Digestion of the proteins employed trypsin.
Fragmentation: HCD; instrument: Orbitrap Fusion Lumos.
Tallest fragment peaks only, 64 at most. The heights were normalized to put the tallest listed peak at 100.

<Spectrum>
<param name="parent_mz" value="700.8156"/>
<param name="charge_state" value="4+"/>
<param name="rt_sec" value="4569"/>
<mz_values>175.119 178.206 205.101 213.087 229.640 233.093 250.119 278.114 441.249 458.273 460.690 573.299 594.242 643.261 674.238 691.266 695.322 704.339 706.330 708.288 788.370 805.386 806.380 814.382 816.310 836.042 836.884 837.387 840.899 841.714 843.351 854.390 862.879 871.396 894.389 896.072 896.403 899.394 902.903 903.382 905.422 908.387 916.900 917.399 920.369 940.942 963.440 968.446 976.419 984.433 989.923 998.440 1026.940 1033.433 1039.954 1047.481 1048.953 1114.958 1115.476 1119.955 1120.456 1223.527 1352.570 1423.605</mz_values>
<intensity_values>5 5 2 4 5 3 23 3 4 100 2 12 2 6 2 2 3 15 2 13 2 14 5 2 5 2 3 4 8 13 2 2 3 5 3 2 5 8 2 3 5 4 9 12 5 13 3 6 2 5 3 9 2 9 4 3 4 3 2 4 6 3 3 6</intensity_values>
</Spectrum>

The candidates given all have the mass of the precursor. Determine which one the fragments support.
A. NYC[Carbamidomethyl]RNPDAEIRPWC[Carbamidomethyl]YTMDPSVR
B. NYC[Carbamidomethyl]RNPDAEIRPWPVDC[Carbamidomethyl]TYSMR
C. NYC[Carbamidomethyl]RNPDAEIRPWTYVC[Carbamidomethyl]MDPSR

A, namely NYC[Carbamidomethyl]RNPDAEIRPWC[Carbamidomethyl]YTMDPSVR.

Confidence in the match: confident
Fragment assignments: y1 at 175.119 | y4 at 458.273 | y4^2 at 229.640 | y5 at 573.299 | y6 at 704.339 | y7 at 805.386 | y8 at 968.446 | y13^2 at 840.899 | y14^2 at 905.422 | y15^2 at 940.942 | y19^3 at 788.370 | y20^3 at 841.714 | y21^3 at 896.072 | b2 at 278.114 | b4 at 594.242 | b5 at 708.288 | b7 at 920.369 | b7^2 at 460.690 | b9 at 1120.456 | b11^2 at 695.322 | b13^2 at 836.884 | b14^2 at 916.900 | b15^2 at 998.440 | b16^2 at 1048.953 | y4-17 at 441.249 | b5-17 at 691.266 | b14-17^2 at 908.387 | b15-17^2 at 989.923 | b16-18^2 at 1039.954 | a2 at 250.119 | internal-TM-28 at 205.101 | internal-PD at 213.087 | internal-TM at 233.093 | b13^2 isotope at 837.387 | y21^3 isotope at 896.403 | b14^2 isotope at 917.399